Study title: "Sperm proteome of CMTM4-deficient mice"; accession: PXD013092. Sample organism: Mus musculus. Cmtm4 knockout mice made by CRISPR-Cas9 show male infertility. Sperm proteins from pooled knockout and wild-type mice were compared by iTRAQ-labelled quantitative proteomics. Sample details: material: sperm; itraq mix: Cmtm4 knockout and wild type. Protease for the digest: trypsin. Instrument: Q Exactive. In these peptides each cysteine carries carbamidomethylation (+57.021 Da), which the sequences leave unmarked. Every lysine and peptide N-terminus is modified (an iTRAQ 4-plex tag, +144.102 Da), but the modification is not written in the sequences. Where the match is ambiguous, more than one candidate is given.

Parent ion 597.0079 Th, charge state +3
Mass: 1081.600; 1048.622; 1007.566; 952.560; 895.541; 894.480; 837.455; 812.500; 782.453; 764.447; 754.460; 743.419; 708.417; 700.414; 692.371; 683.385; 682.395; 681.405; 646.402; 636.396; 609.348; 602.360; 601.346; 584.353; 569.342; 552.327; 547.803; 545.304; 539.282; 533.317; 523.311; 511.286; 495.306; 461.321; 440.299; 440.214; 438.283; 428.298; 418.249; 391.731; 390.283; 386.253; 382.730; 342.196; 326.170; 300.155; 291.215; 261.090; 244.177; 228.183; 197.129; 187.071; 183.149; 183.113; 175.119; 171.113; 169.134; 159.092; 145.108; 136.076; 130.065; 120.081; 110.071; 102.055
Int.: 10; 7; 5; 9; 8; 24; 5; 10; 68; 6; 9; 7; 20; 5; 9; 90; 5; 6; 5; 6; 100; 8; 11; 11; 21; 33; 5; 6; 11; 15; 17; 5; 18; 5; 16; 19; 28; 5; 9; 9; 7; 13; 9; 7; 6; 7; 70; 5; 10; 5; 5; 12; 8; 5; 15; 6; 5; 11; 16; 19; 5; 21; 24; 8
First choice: VPVENVLGEVGGGFK
Certainty: 0.99
Alternative assignments: none close
Mods: only the fixed ones; Theoretical neutral mass: 1788.0025 Da; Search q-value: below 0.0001; Source protein: Complex I assembly factor ACAD9, mitochondrial (Acad9, Q8JZN5); Position in protein: 284-298; Observed mass: 1788.002 Da
Fragment ions: y1 +K 291.215 | y2 +F 438.283 | y3 +G 495.306 | y4 +G 552.327 | y5 +G 609.348 | y6 +V 708.417 | y7 +E 837.455 | y8 +G 894.480 | y9 +L 1007.566 | b1 +V 244.177 | b3 +PV 440.299 | b4 +E 569.342 | b5 +N 683.385 | b6 +V 782.453 | b7 +L 895.541 | b8 +G 952.560 | b9 +E 1081.600 | y10-NH3²⁺ 545.304 | b6-H2O 764.447 | a6 754.460 | PV-CO internal 169.134 | LG internal 171.113 | GE internal 187.071 | PV internal 197.129 | LGE internal 300.155 | PVE internal 326.170 | PVEN internal 440.214 | PVENV internal 539.282 | imm(E) 102.055 | imm(F) 120.081 | tag ion 145.108